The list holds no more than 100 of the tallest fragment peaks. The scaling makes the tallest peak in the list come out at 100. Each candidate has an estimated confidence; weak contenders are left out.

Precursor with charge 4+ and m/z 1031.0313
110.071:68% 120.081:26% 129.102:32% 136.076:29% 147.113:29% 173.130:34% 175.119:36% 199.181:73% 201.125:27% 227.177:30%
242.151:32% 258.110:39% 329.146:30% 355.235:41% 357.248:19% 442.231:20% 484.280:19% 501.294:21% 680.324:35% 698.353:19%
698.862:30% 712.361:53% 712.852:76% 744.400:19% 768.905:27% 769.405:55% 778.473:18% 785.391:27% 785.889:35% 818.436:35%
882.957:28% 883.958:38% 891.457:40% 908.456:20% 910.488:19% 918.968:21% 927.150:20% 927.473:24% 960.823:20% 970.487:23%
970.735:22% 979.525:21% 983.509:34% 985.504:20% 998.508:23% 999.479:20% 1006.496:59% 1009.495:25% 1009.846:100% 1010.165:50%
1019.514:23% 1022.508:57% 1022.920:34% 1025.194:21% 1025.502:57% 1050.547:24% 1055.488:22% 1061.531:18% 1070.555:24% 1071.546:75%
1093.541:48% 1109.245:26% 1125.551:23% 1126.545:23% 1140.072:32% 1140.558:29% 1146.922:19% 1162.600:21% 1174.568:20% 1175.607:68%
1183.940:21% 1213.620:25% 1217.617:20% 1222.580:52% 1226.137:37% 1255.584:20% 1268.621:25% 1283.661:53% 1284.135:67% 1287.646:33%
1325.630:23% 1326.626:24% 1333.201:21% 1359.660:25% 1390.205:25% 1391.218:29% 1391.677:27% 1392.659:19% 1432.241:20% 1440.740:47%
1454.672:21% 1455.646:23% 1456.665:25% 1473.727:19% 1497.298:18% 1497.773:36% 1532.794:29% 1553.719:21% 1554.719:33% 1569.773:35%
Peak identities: y1 175.119, y7 744.400, y8 891.457, y9 1006.496, y10 1093.541, y11 1222.580, y12(2+) 680.324, y14 1569.773, y14(2+) 785.391, y20(2+) 1070.555, y22(2+) 1175.607, y24(2+) 1283.661, y25(2+) 1333.201, y26(2+) 1390.205, y26(3+) 927.150, y27(2+) 1440.740, y27(3+) 960.823, y28(2+) 1497.298, y28(3+) 998.508, y29(2+) 1532.794, y32(3+) 1146.922, b2 227.177, b3 355.235, b4 484.280, b8 910.488, b23(2+) 1226.137, b33(3+) 1174.568, y20-18(2+) 1061.531, y27-17(2+) 1432.241, b23-17(2+) 1217.617, a2 199.181, int. QEA 329.146, int. LQEA 442.231, imm H 110.071, imm F 120.081, y14(2+) isotope 785.889
Putative peptide: ILQEAQNLM[+15.9949]ALTNVDTPLKGGLNTPLHESDFSGVTPQR
Confidence: firm
Modifications: oxidation on M9
Elemental formula: C178H290N50O60S
Monoisotopic mass: 4120.0899 Da
Precursor error: +1.5 ppm
Share of listed intensity explained: 37%
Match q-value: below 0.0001
Protein: Cell division cycle 5-like protein (CDC5L, Q99459)
Position in protein: 362-399
Protein's organism: Homo sapiens
Measured neutral mass: 4120.096 Da

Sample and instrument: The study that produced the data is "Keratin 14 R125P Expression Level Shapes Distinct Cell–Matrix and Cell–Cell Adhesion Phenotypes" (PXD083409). In terms of species, the sample is from Homo sapiens. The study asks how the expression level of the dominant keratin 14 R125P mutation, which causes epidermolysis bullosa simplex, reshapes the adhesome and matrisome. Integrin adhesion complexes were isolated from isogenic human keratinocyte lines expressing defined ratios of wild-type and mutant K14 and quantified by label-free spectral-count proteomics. Sample details: material: integrin adhesion complexes from keratinocytes; time: 72 h culture; extract: DTBP-crosslinked integrin adhesion complex isolation, in-gel trypsin digestion. The digesting enzyme was trypsin. Data were collected on Q Exactive HF.